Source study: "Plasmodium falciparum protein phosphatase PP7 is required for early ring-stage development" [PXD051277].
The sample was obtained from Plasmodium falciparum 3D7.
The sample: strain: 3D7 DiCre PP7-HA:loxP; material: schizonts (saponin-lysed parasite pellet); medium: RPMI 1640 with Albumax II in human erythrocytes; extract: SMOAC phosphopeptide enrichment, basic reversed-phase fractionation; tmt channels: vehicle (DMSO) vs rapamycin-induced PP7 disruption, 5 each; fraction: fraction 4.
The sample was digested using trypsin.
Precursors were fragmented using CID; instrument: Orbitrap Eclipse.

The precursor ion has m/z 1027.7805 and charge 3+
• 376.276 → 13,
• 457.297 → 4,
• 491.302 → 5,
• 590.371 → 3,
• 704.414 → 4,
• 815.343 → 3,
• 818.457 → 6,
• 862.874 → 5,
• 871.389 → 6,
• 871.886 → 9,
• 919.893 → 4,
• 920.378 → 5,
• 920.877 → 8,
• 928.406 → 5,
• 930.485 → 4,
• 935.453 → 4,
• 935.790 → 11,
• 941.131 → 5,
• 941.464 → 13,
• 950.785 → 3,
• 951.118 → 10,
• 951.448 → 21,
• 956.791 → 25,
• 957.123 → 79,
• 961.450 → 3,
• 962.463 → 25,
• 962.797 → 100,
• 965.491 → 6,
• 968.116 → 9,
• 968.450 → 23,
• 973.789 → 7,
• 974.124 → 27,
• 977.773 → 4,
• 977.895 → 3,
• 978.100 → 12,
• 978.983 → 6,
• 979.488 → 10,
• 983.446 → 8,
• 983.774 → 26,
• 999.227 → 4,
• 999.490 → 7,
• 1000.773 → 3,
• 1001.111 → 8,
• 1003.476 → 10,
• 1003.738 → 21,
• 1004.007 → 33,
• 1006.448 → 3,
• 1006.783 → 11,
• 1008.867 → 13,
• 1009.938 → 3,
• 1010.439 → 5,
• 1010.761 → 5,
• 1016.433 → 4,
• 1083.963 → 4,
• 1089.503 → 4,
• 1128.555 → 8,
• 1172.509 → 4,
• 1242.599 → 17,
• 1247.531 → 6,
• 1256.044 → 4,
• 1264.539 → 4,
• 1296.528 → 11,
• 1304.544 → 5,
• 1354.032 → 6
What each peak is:
376.276,y1 +K[TMT6plex]
491.302,y2 +D
590.371,y3 +V
704.414,y4 +N
818.457,y5 +N
965.491,y6 +M[Oxidation]
1128.555,y7 +Y
1242.599,y8 +N
1172.509,y17²⁺
457.297,b2 +[TMT6plex]-NL
920.378,b13²⁺
871.389,b13-H3PO4²⁺
928.406,b14-H3PO4²⁺
1009.938,b15-H3PO4²⁺
1304.544,b20-H3PO4²⁺
1006.448,p-CH4SO³⁺
871.886,b13-H3PO4²⁺+i
920.877,b13²⁺+i
1006.783,p-CH4SO³⁺+i
1010.439,b15-H3PO4²⁺+i
Peptide: [TMT6plex]-NLS[Phospho]NS[Phospho]NNHNNNNINYM[Oxidation]NNVDK[TMT6plex] - 0.90
Modified residues: a TMT 6/10/11-plex tag on the N-terminus, phosphorylation on S3, phosphorylation on S5, oxidation on M16 and a TMT 6/10/11-plex tag on K21; Theoretical neutral mass: 3080.3214 Da; Explained intensity: 18%; Bond coverage: 10 of 20; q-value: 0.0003; Protein: Uncharacterized protein (PF3D7_1014900, Q8IJP6); Species: Plasmodium falciparum; Neutral mass: 3080.320 Da